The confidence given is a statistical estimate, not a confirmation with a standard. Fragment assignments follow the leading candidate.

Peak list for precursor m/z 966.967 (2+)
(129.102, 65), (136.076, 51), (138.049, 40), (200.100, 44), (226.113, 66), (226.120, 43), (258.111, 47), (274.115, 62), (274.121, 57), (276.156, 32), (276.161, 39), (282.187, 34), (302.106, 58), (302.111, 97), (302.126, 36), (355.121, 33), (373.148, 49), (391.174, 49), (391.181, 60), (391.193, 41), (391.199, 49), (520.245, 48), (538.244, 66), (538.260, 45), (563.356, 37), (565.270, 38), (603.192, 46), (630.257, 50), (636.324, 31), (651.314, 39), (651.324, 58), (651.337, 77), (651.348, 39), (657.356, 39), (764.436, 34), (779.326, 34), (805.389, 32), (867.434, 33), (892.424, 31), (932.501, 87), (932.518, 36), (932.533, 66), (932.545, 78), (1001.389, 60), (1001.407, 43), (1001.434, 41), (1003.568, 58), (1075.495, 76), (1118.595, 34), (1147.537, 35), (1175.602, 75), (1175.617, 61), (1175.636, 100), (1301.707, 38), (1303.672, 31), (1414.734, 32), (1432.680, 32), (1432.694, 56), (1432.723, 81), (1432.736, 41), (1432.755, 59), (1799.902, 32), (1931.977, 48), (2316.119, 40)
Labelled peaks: 302.111 (b2) | 932.501 (y8) | 651.337 (y5) | 1175.602 (y11) | 538.244 (y4) | 1001.389 (b9) | 391.181 (y3) | 1003.568 (y9) | 274.121 (a2) | 1432.694 (y13) | 630.257 (b5) | 391.199 (int FDK) | 373.148 (b3) | 520.245 (y4-18) | 657.356 (int PAILFD) | 1118.595 (y10) | 764.436 (y6) | 282.187 (int PAI) | 1799.902 (y16-18) | 276.156 (y2) | 1414.734 (y13-18) | 1303.672 (y12)
Interpretation: DWAQEQGDAPAILFDKE (99%)
Modified residues: none | Molecular formula: C86H125N21O30 | Calculated monoisotopic mass: 1931.8901 Da | Backbone bonds with an ion: 13 of 16 | From protein: HLA class II histocompatibility antigen, DM alpha chain (HLA-DMA, P28067) | Location: 87-103 | Protein's organism: Homo sapiens | Measured neutral mass: 1931.919 Da | Order not fixed by the main ion series: D1-W2, P10-A11, K16-E17

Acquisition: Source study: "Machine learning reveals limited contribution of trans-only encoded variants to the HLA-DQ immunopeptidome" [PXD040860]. The sample was prepared from Homo sapiens. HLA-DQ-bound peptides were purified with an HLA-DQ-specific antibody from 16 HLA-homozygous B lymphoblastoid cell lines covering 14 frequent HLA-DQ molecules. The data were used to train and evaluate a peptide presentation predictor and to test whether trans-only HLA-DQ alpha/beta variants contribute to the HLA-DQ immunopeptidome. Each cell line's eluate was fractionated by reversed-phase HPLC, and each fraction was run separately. Sample details: run type: fraction series; strain: IHW09023; material: HLA-homozygous B lymphoblastoid cells; medium: RPMI with 15% fetal bovine serum and sodium pyruvate; extract: HLA-DQ-bound peptides (SPVL3 antibody affinity eluate); fraction: RP-HPLC fraction 23. These peptides were analyzed without prior protease digestion. Tandem mass spectra were obtained on TripleTOF 5600.